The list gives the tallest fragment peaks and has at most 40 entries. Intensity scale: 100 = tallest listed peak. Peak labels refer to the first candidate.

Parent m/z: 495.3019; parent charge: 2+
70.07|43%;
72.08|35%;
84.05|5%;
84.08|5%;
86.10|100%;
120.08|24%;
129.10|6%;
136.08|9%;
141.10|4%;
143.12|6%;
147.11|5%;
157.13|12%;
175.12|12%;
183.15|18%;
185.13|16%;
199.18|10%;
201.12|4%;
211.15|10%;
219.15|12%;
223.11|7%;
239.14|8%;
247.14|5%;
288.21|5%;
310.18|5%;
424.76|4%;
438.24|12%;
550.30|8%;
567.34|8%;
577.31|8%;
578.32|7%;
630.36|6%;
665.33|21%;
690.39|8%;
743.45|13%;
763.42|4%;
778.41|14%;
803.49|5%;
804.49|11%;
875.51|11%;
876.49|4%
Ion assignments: imm(P) (70.07), imm(L/I) (86.10), y1+ (175.12), a2+ (211.15), b2+ (239.14), b3+ (310.18), y8++ (424.76), y5+ (567.34)
Proposed peptide: (+27.99)-LPALHIAAR (35%) / VFLENVIR (5%)

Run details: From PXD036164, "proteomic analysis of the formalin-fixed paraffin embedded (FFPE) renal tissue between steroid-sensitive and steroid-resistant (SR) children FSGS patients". The analysed material came from Homo sapiens. Proteins were subjected to digestion with trypsin. The measurements used Q Exactive HF as the mass spectrometer and HCD for fragmentation.